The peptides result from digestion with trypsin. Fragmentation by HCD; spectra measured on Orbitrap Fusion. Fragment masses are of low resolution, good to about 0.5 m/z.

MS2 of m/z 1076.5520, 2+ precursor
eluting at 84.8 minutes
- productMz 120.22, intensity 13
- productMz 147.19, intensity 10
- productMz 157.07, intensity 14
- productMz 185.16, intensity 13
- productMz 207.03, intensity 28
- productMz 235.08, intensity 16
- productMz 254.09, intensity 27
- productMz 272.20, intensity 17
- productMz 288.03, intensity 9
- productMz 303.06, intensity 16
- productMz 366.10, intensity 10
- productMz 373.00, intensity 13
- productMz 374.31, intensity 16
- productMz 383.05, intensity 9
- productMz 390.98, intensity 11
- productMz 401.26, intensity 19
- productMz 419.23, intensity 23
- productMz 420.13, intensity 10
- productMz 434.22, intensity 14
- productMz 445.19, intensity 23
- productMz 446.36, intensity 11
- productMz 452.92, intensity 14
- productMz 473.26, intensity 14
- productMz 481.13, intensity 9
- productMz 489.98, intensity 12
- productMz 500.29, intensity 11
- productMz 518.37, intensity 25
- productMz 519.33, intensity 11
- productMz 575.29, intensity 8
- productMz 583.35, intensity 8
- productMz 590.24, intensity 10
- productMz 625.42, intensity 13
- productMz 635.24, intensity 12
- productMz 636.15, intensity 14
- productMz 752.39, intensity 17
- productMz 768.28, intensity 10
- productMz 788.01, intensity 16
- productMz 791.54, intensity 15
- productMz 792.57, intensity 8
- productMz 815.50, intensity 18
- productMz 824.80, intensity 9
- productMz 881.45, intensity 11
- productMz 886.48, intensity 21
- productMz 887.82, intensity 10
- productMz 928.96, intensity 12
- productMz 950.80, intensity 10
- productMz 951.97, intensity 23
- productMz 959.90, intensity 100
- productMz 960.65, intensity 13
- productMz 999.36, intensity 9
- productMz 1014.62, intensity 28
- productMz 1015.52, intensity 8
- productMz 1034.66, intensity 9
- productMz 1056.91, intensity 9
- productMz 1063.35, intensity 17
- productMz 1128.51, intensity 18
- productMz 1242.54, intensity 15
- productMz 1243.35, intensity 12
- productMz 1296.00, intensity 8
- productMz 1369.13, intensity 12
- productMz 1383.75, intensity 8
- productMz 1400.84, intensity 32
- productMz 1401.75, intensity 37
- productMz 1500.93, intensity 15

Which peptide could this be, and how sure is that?
AYPSSFVGTDLQAQLEAAGVK (confidence 99%)

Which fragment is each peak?
mz,ion
147.19,y1
303.06,y3
374.31,y4
445.19,y5
815.50,y8
886.48,y9
1014.62,y10
1242.54,y12
1400.84,y14
959.90,y19^2
235.08,b2
419.23,b4
752.39,b7
1383.75,y14-17
401.26,b4-18
635.24,b6-18
791.54,b8-18
207.03,a2
625.42,a6
120.22,F immonium
792.57,b8-18 isotope
1015.52,y10 isotope
1243.35,y12 isotope

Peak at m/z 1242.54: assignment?
The ion observed at m/z 1242.54 is y12. It represents the last 12 residues (DLQAQLEAAGVK), charge 1+.

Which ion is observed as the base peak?
The ion y19^2 accounts for m/z 959.90: the last 19 residues (PSSFVGTDLQAQLEAAGVK), charge 2+.

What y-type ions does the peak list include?
y1, y3, y4, y5, y8, y9, y10, y12, y14 and y19.